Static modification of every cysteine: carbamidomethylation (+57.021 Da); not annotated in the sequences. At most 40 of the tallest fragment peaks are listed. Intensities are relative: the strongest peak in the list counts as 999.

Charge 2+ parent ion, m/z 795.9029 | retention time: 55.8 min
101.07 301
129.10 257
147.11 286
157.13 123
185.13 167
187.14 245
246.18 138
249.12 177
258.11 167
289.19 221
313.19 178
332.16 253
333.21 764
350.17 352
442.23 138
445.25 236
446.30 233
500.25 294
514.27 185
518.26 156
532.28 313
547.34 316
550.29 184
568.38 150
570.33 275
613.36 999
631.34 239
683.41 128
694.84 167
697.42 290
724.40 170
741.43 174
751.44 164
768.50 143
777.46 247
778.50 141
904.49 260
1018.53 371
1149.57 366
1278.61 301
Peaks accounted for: 613.36 y6, 1018.53 y9, 1149.57 y10, 1278.61 y11, 101.07 imm. Q, 147.11 y1, 904.49 y8, 129.10 y1-H2O, 289.19 y3, 313.19 b3, 741.43 y7, 724.40 y7-NH3, 185.13 b2, 694.84 y12-H2O++, 442.23 b4, 157.13 a2
Hits:
1) IAQEMNYQPNIAAK [99%]
Molecular formula: C69H111N19O22S | Monoisotopic mass: 1589.7872 Da | Error: +2.6 ppm | Explained intensity: 44% | Cleavages seen: 9 of 13 | Measured neutral mass: 1589.791 Da | Order not shown by the fragments: I1-A2, P9-I11

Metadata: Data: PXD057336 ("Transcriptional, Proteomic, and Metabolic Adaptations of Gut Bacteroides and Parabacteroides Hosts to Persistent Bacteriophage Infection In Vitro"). The sample was digested using trypsin. Fragment spectra were generated by HCD and measured on Orbitrap Exploris 480.